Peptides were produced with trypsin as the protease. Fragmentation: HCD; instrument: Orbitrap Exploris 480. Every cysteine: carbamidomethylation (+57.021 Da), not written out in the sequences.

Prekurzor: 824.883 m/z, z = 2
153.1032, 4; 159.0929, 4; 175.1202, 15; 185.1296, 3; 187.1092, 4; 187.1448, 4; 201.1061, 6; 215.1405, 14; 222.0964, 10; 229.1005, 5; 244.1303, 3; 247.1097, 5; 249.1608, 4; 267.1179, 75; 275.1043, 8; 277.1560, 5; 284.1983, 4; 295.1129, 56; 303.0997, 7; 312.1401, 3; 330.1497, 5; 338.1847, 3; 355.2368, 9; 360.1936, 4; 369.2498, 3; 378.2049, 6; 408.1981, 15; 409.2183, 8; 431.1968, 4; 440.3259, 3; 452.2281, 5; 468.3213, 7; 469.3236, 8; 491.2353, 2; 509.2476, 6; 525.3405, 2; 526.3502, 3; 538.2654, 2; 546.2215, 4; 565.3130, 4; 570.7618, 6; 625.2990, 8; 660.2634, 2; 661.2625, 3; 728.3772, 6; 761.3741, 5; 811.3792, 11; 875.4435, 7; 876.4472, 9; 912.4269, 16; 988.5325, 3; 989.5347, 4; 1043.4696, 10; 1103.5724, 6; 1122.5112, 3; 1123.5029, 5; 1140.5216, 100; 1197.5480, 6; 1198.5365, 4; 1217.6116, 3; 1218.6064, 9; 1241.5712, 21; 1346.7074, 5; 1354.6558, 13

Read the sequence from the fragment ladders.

With m/z 824.883 and charge 2+, the precursor has a neutral mass of 1647.751 Da.

y ladder from the C-terminus, baseline water + proton = 19.018:
y1 175.1202: +156.1024 = R
y2 338.1847: +163.0645 = Y
y3 409.2183: +71.0336 = A
y4 538.2654: +129.0471 = E
y5 625.2990: +87.0336 = S
y6 811.3792: +186.0802 = W
y7 912.4269: +101.0477 = T
y8 1043.4696: +131.0427 = M
y9 1140.5216: +97.0520 = P
y10 1241.5712: +101.0496 = T
y11 1354.6558: +113.0846 = L/I
From the final y ion to the whole peptide (MH+): 294.10 = a gap that could be F + M(+15.99), or M + Y

b ions: N-terminus first, starting mass one proton (1.007):
b2 295.1129: +294.1056 = a gap that could be F + M(+15.99), or M + Y
b3 408.1981: +113.0852 = L/I
b4 509.2476: +101.0495 = T

Combined: [gap 294.1056]LTPMTWSEAYR. These steps give only the mass of each gap. Read L as L or I.

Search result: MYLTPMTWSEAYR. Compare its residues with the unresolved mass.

Gap 294.1056 -> MY (294.104)
Calculated mass 1647.743 Da; observed 1647.751 Da.

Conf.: very strong
What each peak is: 159.0929 is imm. W, 175.1202 is y1, 187.1448 is internal-LT-28, 201.1061 is internal-PM-28, 215.1405 is internal-LT, 229.1005 is internal-PM, 249.1608 is internal-YL-28, 267.1179 is a2, 277.1560 is internal-YL, 295.1129 is b2, 312.1401 is internal-TPM-18, 330.1497 is internal-TPM, 338.1847 is y2, 360.1936 is internal-YLT-18, 378.2049 is internal-YLT, 408.1981 is b3, 409.2183 is y3, 431.1968 is internal-TPMT, 491.2353 is b4-18, 509.2476 is b4, 538.2654 is y4, 570.7618 is y9^2, 625.2990 is y5, 811.3792 is y6, 912.4269 is y7, 1043.4696 is y8, 1122.5112 is y9-18, 1123.5029 is y9-17, 1140.5216 is y9, 1241.5712 is y10, 1354.6558 is y11